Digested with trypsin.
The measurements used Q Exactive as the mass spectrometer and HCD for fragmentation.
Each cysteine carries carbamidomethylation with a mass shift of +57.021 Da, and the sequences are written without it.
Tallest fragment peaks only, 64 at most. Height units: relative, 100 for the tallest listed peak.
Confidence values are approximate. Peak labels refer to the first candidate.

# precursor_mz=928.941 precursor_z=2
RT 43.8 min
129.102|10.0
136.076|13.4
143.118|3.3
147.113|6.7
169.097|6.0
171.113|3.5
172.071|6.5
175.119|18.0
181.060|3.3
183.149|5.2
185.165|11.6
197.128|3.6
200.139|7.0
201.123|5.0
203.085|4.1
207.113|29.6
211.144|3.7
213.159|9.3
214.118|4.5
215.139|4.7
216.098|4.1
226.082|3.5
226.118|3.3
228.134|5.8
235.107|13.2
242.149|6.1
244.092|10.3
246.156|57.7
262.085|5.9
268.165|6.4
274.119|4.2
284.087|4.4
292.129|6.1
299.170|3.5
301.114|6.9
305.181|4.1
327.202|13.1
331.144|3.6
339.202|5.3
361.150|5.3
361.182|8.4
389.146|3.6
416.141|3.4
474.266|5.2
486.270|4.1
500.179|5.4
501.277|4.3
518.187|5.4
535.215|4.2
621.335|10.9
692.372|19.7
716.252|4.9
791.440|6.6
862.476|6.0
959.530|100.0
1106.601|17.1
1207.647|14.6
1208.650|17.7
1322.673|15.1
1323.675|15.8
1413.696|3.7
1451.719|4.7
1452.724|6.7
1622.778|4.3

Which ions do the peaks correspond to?
y1 +R 175.119, y2 +A 246.156, y3 +D 361.182, y4 +I 474.266, y5 +F 621.335, y6 +A 692.372, y7 +V 791.440, y8 +A 862.476, y9 +P 959.530, y10 +F 1106.601, y11 +T 1207.647, y12 +D 1322.673, y13 +E 1451.719, y15 +GN 1622.778, b2 +SF 235.107, b3 +G 292.129, b5 +NE 535.215, b3-H2O 274.119, b4-NH3 389.146, b5-NH3 518.187, a2 207.113, int(AV-CO) 143.118, int(PA) 169.097, int(AV) 171.113, int(GN) 172.071, int(NE-CO) 216.098, int(NE-H2O) 226.082, int(AVA) 242.149, int(NE) 244.092, int(PAV) 268.165, int(GNE) 301.114, int(PAVA) 339.202, int(GNED) 416.141, int(PAVAF) 486.270, y11 iso1 1208.650, y12 iso1 1323.675, y13 iso1 1452.724

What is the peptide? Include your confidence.
1. SFGNEDTFPAVAFIDAR - very strong

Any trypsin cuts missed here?
The peptide contains none.

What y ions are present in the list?
y1, y2, y3, y4, y5, y6, y7, y8, y9, y10, y11, y12, y13 and y15.

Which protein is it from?
Iron-containing alcohol dehydrogenase (Cthe_2579, A3DIK0, Acetivibrio thermocellus), residues 160 to 176.